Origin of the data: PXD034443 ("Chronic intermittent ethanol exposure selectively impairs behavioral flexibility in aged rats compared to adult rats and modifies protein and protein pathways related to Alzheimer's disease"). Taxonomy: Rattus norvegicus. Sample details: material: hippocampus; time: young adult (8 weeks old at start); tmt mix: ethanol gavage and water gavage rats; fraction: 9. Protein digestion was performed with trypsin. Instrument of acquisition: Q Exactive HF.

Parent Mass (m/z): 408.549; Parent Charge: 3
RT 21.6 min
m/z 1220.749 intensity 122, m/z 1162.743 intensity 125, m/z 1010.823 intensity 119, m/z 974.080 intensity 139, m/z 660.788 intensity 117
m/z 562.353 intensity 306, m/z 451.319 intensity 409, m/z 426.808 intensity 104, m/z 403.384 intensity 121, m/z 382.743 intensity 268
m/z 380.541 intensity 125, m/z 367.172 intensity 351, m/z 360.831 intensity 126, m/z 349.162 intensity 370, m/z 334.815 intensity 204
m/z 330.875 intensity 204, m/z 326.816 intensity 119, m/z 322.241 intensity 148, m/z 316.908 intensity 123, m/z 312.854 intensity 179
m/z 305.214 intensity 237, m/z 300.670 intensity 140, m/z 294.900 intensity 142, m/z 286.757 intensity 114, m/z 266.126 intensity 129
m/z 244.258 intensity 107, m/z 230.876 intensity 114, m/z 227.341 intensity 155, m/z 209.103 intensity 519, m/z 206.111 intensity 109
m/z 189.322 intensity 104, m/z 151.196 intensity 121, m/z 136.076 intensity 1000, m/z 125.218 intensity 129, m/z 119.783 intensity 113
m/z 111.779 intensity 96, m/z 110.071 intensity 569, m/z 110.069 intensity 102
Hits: {"HAGTYDQK(tmtpro)": 0.98}
Formula: C47[13C]7H83N13[15N]2O17
Calculated mass: 1222.6267 Da
Backbone bonds with an ion: 4 of 7
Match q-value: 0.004
Protein: Tubulin polymerization-promoting protein (Tppp, D3ZQL7)
Residues: 206-213
Order taken from the database: H1-A2, Y5-Q7
Matched peaks: {"110.071": "imm(H)", "136.076": "imm(Y)", "209.103": "b2", "266.126": "b3", "305.214": "tag ion", "349.162": "b4-H2O", "367.172": "b4", "451.319": "y1", "562.353": "y2-NH3"}